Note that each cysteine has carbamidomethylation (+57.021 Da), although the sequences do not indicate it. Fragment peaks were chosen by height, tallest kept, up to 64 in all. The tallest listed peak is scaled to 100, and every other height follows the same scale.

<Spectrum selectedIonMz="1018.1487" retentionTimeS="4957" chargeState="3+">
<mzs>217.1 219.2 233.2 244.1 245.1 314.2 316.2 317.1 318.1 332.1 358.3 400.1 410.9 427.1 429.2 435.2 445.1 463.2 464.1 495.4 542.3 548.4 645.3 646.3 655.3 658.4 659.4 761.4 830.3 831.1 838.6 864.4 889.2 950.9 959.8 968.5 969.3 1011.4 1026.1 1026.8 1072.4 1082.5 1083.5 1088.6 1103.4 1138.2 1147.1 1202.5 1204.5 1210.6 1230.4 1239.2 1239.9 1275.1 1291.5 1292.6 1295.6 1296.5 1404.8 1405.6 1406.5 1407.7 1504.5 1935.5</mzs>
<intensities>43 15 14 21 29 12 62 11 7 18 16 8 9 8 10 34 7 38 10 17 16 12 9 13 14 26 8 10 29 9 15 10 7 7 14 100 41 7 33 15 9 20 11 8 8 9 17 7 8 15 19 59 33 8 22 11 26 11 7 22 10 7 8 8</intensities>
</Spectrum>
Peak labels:
m/z 244.1: y2 +PK
m/z 358.3: y3 +N
m/z 495.4: y4 +H
m/z 658.4: y5 +Y
m/z 830.3: y7 +GD
m/z 1103.4: y9 +CI
m/z 1204.5: y10 +T
m/z 1291.5: y11 +S
m/z 1405.6: y12 +N
m/z 1504.5: y13 +V
m/z 838.6: y15++ +GN
m/z 968.5: y17++ +PY
m/z 1026.1: y18++ +D
m/z 1082.5: y19++ +I
m/z 1210.6: y22++ +GAQ
m/z 1239.2: y23++ +G
m/z 1295.6: y24++ +I
m/z 864.4: y24+++
m/z 1404.8: y26++ +AF
m/z 245.1: b2 +MI
m/z 316.2: b3 +A
m/z 463.2: b4 +F
m/z 761.4: b8
m/z 889.2: b9 +Q
m/z 217.1: a2
m/z 435.2: a4
m/z 548.4: a5
m/z 646.3: y17+++ or y11++
m/z 464.1: b4 13C
m/z 659.4: y5 13C
m/z 1292.6: y11 13C
m/z 1406.5: y12 13C
Leading candidate: MIAFIGGAQIDPYGNVNSTCIGDYHNPK (prob. 99%)
Monoisotopic mass: 3051.4219 Da; Error: +0.8 ppm; Explained intensity: 65%; Bonds covered: 20 of 27; Species: Filifactor alocis; Observed mass: 3051.424 Da

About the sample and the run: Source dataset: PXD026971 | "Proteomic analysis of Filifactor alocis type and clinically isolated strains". Material from Filifactor alocis was analysed. Recorded for this sample: material: cells; medium: fastidious anaerobe agar; time: 3 days; extract: tryptic digest (PreOmics iST). Peptides were generated by digestion with trypsin. Instrument used: Orbitrap Fusion. Fragmentation used: HCD. Fragment tolerance: 0.5 m/z.